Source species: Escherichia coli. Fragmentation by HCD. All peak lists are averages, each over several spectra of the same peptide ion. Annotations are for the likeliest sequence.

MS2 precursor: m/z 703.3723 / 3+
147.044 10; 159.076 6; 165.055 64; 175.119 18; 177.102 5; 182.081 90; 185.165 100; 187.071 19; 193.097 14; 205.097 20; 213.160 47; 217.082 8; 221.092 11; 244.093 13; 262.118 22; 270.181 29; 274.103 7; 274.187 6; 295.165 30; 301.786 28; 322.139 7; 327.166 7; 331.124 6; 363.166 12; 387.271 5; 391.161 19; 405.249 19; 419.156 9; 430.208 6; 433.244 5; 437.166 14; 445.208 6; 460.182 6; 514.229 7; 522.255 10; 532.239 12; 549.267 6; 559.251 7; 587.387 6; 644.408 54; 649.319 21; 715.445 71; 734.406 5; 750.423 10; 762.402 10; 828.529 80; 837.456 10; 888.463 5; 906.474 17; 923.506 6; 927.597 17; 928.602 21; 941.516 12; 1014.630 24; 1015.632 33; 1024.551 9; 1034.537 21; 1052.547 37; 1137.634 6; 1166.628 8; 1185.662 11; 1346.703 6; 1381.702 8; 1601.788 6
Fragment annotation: y1 (182.081), y2 (295.165), y12 (1346.703), b2 (213.160), b3 (270.181), b4 (433.244), b6 (649.319), b7 (762.402), b11 (1185.662), a2 (185.165), a4 (405.249), a7 (734.406), internal GYT (322.139), internal PTQ (327.166), internal GYTD (437.166)
First choice: VIGYTDLPGRLPTQSSQLY
Match probability: 90%
PTMs: none; Chemical formula: C95H150N24O30; Intensity explained: 33%; Bond coverage: 8 of 18; Protein's organism: Escherichia coli; Order not shown by the fragments: V1-I2, T5-D6, P8-L11, P12-Q17